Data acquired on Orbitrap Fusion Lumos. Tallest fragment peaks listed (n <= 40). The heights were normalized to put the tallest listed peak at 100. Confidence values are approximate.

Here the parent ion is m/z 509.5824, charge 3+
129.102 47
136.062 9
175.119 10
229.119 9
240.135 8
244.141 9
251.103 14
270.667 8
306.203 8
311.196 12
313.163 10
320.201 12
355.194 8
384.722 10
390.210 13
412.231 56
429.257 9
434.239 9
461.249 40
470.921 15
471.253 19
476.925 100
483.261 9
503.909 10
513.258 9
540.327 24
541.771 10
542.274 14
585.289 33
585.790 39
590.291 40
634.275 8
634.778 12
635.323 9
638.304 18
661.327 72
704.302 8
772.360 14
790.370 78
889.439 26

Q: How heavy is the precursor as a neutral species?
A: 1525.725 Da; that is (m/z − 1.00728) times 3.

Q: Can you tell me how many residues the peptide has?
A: It has 13 residues.

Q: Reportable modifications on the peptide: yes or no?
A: Yes, list phosphorylation on S3.

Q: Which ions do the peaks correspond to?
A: {"y3": 390.210, "y4": 461.249, "y5": 590.291, "y6": 661.327, "y7": 790.370, "y8": 889.439, "b2": 244.141, "b5": 638.304, "y7-H2O": 772.360, "b3-H3PO4": 313.163, "b4-H3PO4": 412.231, "b5-H3PO4": 540.327, "b5-H3PO4(2+)": 270.667, "b6-H3PO4(2+)": 320.201, "b7-H3PO4(2+)": 384.722, "precursor-H3PO4(3+)": 476.925, "precursor-NH3(3+)": 503.909, "int. VE": 229.119}

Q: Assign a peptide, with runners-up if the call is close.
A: RSS(ph)VKVEAEASRQ
Conf.: highly likely, 85%
Other candidates: RS(ph)SVKVEAEASRQ (less likely, 10%)

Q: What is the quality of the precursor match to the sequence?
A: Error in ppm: +0.3 (calculated m/z 509.5823).

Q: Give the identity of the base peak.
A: The ion observed at m/z 476.925 is precursor-H3PO4(3+). It represents the whole peptide after loss of phosphoric acid.

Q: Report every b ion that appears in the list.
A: b2 and b5.

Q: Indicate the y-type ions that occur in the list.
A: y3, y4, y5, y6, y7 and y8.